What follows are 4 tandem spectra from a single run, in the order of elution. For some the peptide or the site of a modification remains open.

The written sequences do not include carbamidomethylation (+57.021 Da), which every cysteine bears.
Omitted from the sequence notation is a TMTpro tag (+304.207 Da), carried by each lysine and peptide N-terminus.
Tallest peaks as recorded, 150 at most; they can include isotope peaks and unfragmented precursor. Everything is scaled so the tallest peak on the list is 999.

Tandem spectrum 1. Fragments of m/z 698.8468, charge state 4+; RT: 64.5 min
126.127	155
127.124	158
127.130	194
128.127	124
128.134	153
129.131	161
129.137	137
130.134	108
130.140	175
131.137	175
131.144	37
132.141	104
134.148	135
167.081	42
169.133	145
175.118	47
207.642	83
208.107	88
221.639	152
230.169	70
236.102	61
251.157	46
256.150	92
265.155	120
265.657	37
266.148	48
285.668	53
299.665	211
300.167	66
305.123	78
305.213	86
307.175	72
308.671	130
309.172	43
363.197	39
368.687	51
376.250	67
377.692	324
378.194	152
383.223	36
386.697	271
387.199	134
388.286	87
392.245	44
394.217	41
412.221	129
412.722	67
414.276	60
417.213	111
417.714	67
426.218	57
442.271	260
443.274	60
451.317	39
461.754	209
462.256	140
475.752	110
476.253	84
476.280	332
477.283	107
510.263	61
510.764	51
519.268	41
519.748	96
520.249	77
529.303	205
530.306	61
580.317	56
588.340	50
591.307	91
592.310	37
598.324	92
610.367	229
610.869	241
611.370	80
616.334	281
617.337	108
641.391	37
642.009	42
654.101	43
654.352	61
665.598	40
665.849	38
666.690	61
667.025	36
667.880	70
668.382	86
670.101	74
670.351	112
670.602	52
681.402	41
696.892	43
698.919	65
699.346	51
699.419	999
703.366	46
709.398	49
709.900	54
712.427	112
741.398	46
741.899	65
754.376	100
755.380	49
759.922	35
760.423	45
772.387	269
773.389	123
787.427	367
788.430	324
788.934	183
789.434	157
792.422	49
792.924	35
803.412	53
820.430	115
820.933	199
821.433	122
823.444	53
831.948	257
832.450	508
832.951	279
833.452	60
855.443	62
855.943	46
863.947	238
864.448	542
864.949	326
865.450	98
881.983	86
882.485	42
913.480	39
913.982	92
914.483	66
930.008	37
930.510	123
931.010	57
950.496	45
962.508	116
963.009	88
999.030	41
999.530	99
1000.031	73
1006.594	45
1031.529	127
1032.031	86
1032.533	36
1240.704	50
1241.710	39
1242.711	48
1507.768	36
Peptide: HSSSS[Phospho]PVSGTM[Oxidation]DKPVDLSTR
Probability: 95%
Close rivals: none in contention
Formula: C101[13C]14H193N28[15N]4O43PS; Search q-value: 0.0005; Order not fixed by the main ion series: S5-P6, G9-T10, P14-V15, S18-T19
Fragment assignments:
175.12	y1
363.20	y3
476.28	y4
591.31	y5
787.43	y7
394.22	y7^2
610.37	y8^2
667.88	y9^2
741.40	y10^2
820.43	y12^2
863.95	y13^2
913.48	y14^2
442.27	b1
221.64	b1^2
529.30	b2
265.16	b2^2
616.33	b3
308.67	b3^2
703.37	b4
709.40	y10-CH4SO^2
788.43	y12-CH4SO^2
831.95	y13-CH4SO^2
256.15	b2-H2O^2
598.32	b3-H2O
299.67	b3-H2O^2
772.39	b5-H3PO4
386.70	b5-H3PO4^2
414.28	a1
588.34	a3
792.42	int. M[Oxidation]DKP
305.21	intact tag
126.13	reporter ion
127.12	reporter ion
127.13	reporter ion
128.13	reporter ion
128.13	reporter ion
129.13	reporter ion
129.14	reporter ion
130.13	reporter ion
130.14	reporter ion
131.14	reporter ion
131.14	reporter ion
132.14	reporter ion
134.15	reporter ion
265.66	b2^2 isotope
300.17	b3-H2O^2 isotope
309.17	b3^2 isotope
387.20	b5-H3PO4^2 isotope
443.27	b1 isotope
477.28	y4 isotope
530.31	b2 isotope
592.31	y5 isotope
610.87	y8^2 isotope
611.37	y8^2 2nd isotope
617.34	b3 isotope
668.38	y9^2 isotope
709.90	y10-CH4SO^2 isotope
741.90	y10^2 isotope
773.39	b5-H3PO4 isotope
788.93	y12-CH4SO^2 isotope
789.43	y12-CH4SO^2 2nd isotope
820.93	y12^2 isotope
821.43	y12^2 2nd isotope
832.45	y13-CH4SO^2 isotope
832.95	y13-CH4SO^2 2nd isotope
833.45	y13-CH4SO^2 3rd isotope

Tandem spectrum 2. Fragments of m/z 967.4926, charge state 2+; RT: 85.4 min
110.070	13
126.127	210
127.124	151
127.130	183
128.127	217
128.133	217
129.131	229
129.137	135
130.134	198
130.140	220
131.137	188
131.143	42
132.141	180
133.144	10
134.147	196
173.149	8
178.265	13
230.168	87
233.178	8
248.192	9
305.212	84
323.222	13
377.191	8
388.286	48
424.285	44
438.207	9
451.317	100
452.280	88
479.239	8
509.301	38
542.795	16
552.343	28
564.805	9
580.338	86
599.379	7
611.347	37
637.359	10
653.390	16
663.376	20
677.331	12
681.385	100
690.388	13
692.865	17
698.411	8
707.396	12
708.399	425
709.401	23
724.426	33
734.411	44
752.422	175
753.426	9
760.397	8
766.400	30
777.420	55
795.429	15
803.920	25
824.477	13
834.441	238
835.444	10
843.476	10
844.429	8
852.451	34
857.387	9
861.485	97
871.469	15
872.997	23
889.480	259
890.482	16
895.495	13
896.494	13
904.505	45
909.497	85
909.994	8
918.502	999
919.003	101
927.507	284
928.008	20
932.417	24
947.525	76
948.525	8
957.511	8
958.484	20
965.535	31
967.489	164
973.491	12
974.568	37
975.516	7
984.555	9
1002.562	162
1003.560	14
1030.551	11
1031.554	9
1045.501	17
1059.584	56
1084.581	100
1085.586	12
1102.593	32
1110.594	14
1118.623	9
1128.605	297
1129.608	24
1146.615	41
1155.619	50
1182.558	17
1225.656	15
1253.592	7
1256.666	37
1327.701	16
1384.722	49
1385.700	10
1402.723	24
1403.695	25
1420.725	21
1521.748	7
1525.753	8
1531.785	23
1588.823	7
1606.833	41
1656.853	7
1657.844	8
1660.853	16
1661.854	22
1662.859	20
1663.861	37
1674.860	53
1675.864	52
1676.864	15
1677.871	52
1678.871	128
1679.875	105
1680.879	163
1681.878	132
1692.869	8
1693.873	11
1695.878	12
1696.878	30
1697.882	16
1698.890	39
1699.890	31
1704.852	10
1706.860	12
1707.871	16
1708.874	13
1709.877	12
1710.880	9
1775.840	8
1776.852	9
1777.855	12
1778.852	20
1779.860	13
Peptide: FGATAHLGS[Phospho]PCK
Probability: 99%
Close rivals: none in contention
Formula: C70[13C]14H135N18[15N]4O25PS; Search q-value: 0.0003; Order not fixed by the main ion series: none
Fragment assignments:
451.32	y1
611.35	y2
708.40	y3
932.42	y5
1045.50	y6
1182.56	y7
1253.59	y8
452.28	b1
509.30	b2
580.34	b3
681.39	b4
752.42	b5
889.48	b6
1002.56	b7
1059.58	b8
690.39	y3-H2O
777.42	y4-H3PO4
857.39	y4-H2O
834.44	y5-H3PO4
947.53	y6-H3PO4
1084.58	y7-H3PO4
542.80	y7-H3PO4^2
1155.62	y8-H3PO4
1256.67	y9-H3PO4
1327.70	y10-H3PO4
1384.72	y11-H3PO4
692.87	y11-H3PO4^2
663.38	b4-H2O
734.41	b5-H2O
871.47	b6-H2O
984.56	b7-H2O
1128.61	b9-H3PO4
564.81	b9-H3PO4^2
1225.66	b10-H3PO4
424.29	a1
552.34	a3
653.39	a4
724.43	a5
861.49	a6
974.57	a7
918.50	parent-H3PO4^2
958.48	parent-H2O^2
967.49	parent^2
110.07	imm H
305.21	intact tag
126.13	reporter ion
127.12	reporter ion
127.13	reporter ion
128.13	reporter ion
128.13	reporter ion
129.13	reporter ion
129.14	reporter ion
130.13	reporter ion
130.14	reporter ion
131.14	reporter ion
131.14	reporter ion
132.14	reporter ion
133.14	reporter ion
134.15	reporter ion
709.40	y3 isotope
753.43	b5 isotope
835.44	y5-H3PO4 isotope
890.48	b6 isotope
919.00	parent-H3PO4^2 isotope
948.53	y6-H3PO4 isotope
1003.56	b7 isotope
1085.59	y7-H3PO4 isotope
1129.61	b9-H3PO4 isotope

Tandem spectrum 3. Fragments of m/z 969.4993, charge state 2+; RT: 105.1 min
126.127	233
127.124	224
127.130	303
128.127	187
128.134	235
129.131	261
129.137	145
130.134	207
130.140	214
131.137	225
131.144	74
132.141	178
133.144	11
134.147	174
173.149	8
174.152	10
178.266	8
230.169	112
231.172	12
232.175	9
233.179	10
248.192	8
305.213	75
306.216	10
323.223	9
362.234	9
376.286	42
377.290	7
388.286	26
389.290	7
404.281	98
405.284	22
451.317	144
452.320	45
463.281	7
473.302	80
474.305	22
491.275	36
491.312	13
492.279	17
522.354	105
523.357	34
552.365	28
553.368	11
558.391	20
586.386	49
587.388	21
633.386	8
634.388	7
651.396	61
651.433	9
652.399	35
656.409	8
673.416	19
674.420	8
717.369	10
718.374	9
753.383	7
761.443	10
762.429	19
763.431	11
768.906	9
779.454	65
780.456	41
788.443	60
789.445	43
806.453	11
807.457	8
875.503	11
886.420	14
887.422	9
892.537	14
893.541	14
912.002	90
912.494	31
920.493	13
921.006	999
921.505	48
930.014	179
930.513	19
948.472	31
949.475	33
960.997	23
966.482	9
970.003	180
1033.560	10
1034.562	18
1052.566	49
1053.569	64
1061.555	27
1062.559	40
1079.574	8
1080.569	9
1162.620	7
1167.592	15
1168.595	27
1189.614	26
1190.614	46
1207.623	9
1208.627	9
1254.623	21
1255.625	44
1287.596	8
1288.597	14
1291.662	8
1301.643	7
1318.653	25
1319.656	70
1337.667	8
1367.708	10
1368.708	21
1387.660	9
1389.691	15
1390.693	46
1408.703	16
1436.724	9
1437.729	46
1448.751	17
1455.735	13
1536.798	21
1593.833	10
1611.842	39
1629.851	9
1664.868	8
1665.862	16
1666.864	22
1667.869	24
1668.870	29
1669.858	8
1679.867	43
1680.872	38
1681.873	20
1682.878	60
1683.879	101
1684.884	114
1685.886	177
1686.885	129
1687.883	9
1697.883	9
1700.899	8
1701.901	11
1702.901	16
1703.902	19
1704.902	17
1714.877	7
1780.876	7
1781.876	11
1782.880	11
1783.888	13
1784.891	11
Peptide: VS[Phospho]LSDCIQEAK
Probability: 80%
Close rivals: VSLS[Phospho]DCIQEAK 10%; something unlisted 10%
Same sequence; the site is what is uncertain.
Fragment assignments (best match):
451.32	y1
522.35	y2
651.40	y3
779.45	y4
892.54	y5
1052.57	y6
1167.59	y7
1254.62	y8
1367.71	y9
404.28	b1
886.42	b5
1287.60	b8
633.39	y3-H2O
761.44	y4-H2O
762.43	y4-NH3
875.50	y5-NH3
1034.56	y6-H2O
1436.72	y10-H3PO4
473.30	b2-H3PO4
586.39	b3-H3PO4
673.42	b4-H3PO4
753.38	b4-H2O
788.44	b5-H3PO4
948.47	b6-H3PO4
1061.56	b7-H3PO4
1189.61	b8-H3PO4
1318.65	b9-H3PO4
1389.69	b10-H3PO4
376.29	a1
305.21	intact tag
126.13	reporter ion
127.12	reporter ion
127.13	reporter ion
128.13	reporter ion
128.13	reporter ion
129.13	reporter ion
129.14	reporter ion
130.13	reporter ion
130.14	reporter ion
131.14	reporter ion
131.14	reporter ion
132.14	reporter ion
133.14	reporter ion
134.15	reporter ion
306.22	intact tag isotope
377.29	a1 isotope
405.28	b1 isotope
452.32	y1 isotope
474.31	b2-H3PO4 isotope
523.36	y2 isotope
587.39	b3-H3PO4 isotope
652.40	y3 isotope
674.42	b4-H3PO4 isotope
763.43	y4-NH3 isotope
780.46	y4 isotope
789.45	b5-H3PO4 isotope
887.42	b5 isotope
893.54	y5 isotope
949.48	b6-H3PO4 isotope
1053.57	y6 isotope

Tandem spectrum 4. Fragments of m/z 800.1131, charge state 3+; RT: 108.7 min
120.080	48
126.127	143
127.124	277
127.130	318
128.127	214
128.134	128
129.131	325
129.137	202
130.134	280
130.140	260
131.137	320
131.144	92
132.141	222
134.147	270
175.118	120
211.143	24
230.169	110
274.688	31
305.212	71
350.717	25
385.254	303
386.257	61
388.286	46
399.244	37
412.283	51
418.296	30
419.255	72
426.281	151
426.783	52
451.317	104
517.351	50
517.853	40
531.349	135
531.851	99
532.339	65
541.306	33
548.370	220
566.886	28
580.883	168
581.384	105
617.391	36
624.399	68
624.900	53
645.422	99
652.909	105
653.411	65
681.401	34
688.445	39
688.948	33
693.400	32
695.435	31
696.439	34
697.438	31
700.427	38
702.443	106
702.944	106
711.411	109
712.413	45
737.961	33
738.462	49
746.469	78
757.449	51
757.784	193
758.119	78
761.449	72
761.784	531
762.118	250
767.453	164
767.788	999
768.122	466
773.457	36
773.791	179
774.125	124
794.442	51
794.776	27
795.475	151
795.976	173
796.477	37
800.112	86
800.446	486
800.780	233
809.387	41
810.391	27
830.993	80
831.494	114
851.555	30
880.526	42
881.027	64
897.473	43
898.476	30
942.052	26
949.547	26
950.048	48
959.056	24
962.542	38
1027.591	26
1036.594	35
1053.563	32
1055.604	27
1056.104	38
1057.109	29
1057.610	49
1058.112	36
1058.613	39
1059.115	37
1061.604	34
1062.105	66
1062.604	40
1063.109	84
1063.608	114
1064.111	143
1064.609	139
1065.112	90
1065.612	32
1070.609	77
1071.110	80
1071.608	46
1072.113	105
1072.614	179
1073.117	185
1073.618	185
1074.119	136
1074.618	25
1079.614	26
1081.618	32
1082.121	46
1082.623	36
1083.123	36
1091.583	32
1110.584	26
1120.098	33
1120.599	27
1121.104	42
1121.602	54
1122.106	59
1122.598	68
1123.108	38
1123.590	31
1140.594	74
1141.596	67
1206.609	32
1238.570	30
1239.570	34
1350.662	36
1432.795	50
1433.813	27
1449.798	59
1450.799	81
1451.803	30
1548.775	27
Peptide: NKPLVSGVADAVSS[Phospho]PLR
Probability: 85%
Close rivals: NKPLVSGVADAVS[Phospho]SPLR 10%
Same sequence; the site is what is uncertain.
Formula: C90[13C]14H179N24[15N]4O33P; Order not fixed by the main ion series: P3-L4, S13-S14, P15-L16
Fragment assignments (best match):
175.12	y1
385.25	y3
809.39	y7
1238.57	y12
419.26	b1
851.56	b2
426.28	b2^2
531.35	b4^2
580.88	b5^2
624.40	b6^2
652.91	b7^2
702.44	b8^2
737.96	b9^2
795.48	b10^2
830.99	b11^2
880.53	b12^2
541.31	y5-H3PO4
711.41	y7-H3PO4
897.47	y9-H3PO4
1053.56	y11-H3PO4
1140.59	y12-H3PO4
1449.80	y15-H3PO4
767.45	parent-H3PO4^3
794.44	parent-NH3^3
800.11	parent^3
305.21	intact tag
126.13	reporter ion
127.12	reporter ion
127.13	reporter ion
128.13	reporter ion
128.13	reporter ion
129.13	reporter ion
129.14	reporter ion
130.13	reporter ion
130.14	reporter ion
131.14	reporter ion
131.14	reporter ion
132.14	reporter ion
134.15	reporter ion
386.26	y3 isotope
426.78	b2^2 isotope
531.85	b4^2 isotope
581.38	b5^2 isotope
624.90	b6^2 isotope
653.41	b7^2 isotope
702.94	b8^2 isotope
712.41	y7-H3PO4 isotope
738.46	b9^2 isotope
794.78	parent-NH3^3 isotope
795.98	b10^2 isotope
796.48	b10^2 2nd isotope
810.39	y7 isotope
831.49	b11^2 isotope
881.03	b12^2 isotope
898.48	y9-H3PO4 isotope
1141.60	y12-H3PO4 isotope
1239.57	y12 isotope
1450.80	y15-H3PO4 isotope
1451.80	y15-H3PO4 2nd isotope

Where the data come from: Phosphoproteomics runs (pSer/pThr/pTyr) of TMT-labelled multiplexed samples, acquired in several TMT batches, each fractionated before LC-MS. Conditions of this sample: fraction: 6. enzyme=trypsin. Fragmentation used: HCD.